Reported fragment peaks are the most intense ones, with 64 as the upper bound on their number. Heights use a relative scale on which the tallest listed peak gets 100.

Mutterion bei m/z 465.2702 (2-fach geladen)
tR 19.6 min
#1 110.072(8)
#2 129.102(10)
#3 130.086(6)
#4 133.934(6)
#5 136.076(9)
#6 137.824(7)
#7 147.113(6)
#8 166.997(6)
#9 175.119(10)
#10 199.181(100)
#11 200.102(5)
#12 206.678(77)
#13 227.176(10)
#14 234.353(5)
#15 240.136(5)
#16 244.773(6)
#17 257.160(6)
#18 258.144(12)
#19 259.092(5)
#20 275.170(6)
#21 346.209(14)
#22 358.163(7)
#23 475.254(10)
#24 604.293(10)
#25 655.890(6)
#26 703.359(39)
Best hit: LIVEEAQK
Conf.: 99%
Modified residues: none
Calculated monoisotopic mass: 928.5229 Da
Precursor mass error: +3.1 ppm
Intensity explained: 63%
Backbone bonds with an ion: 6 of 7
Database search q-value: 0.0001
Protein match: Putative methylthioribose-1-phosphate isomerase (PF1349, Q8U178)
Taxon: Pyrococcus furiosus
Observed mass: 928.526 Da
Residues whose order the peaks leave open: none
Annotation:
129.10 y1-18
130.09 y1-17
147.11 y1
199.18 a2
200.10 internal AQ
227.18 b2
257.16 y2-18
258.14 y2-17
259.09 internal EE
275.17 y2
346.21 y3
358.16 internal VEE
475.25 y4
604.29 y5
703.36 y6

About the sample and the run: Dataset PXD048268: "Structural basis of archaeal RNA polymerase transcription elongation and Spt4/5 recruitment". The sample derives from Pyrococcus furiosus. Structure-function study of archaeal RNA polymerase and Spt4/5 in Pyrococcus furiosus. Affinity purification-mass spectrometry compared His-tagged RNA polymerase (rpoD-tagged strain) pulldowns with a His-tag-only control strain to identify interacting proteins, four replicates each. The enzyme used for digestion was trypsin. Measured on Q Exactive HF.